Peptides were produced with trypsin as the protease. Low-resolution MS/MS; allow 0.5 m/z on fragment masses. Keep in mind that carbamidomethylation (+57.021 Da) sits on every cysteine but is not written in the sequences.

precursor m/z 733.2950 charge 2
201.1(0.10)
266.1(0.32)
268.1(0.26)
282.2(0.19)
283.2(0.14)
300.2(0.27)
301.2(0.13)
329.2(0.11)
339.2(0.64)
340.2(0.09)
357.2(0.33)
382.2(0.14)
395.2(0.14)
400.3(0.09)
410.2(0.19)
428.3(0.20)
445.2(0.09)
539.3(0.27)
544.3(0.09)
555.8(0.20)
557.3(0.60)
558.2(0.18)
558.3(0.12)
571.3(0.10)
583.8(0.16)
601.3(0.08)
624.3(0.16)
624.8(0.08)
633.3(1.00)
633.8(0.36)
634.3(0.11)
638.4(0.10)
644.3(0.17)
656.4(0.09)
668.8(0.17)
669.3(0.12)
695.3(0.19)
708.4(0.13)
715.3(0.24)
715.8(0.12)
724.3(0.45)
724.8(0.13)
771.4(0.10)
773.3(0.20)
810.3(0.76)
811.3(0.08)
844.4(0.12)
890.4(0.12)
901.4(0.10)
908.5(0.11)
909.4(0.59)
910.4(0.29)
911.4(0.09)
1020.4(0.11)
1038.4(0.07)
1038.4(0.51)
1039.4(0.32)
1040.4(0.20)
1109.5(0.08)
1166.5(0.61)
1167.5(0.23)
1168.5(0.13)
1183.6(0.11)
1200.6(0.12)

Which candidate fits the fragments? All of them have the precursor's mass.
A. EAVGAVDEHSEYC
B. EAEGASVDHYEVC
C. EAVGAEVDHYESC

C, i.e. EAVGAEVDHYESC. b and y ions matched: 15 for A, 4 for B and 21 for C.

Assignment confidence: 99%
Fragment ions: 633.3 [y11++], 810.3 [y6], 339.2 [b4-H2O], 1166.5 [y10], 557.3 [b6], 909.4 [y7], 1038.4 [y8], 724.3 [precursor-H2O++], 357.2 [b4], 1039.4 [y8 isotope], 266.1 [y2], 910.4 [y7 isotope], 539.3 [b6-H2O], 300.2 [b3], 1167.5 [y10 isotope], 428.3 [b5], 695.3 [y5], 282.2 [b3-H2O], 410.2 [b5-H2O], 558.2 [y4], 668.8 [y12++], 583.8 [y10++], 395.2 [y3], 890.4 [b9-H2O], 1200.6 [b11], 908.5 [b9], 329.2 [a4], 1020.4 [y8-H2O], 201.1 [b2], 638.4 [b7-H2O], 771.4 [b8], 400.3 [a5], 656.4 [b7], 811.3 [y6 isotope], 1109.5 [y9]